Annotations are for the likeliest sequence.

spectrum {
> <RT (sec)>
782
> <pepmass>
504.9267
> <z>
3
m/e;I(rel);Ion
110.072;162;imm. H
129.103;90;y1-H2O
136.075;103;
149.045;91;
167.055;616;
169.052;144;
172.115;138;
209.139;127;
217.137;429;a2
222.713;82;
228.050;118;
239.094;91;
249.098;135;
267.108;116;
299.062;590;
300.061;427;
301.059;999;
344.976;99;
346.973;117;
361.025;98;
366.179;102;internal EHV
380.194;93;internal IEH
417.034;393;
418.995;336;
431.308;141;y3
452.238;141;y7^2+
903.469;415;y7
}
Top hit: MIEHVPMEDKRK (tentative)

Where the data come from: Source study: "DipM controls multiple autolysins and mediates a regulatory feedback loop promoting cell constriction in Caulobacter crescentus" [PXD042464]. The sample under study is from Caulobacter vibrioides. The digestion used trypsin. Spectra were acquired by HCD fragmentation; the instrument was Q Exactive Plus.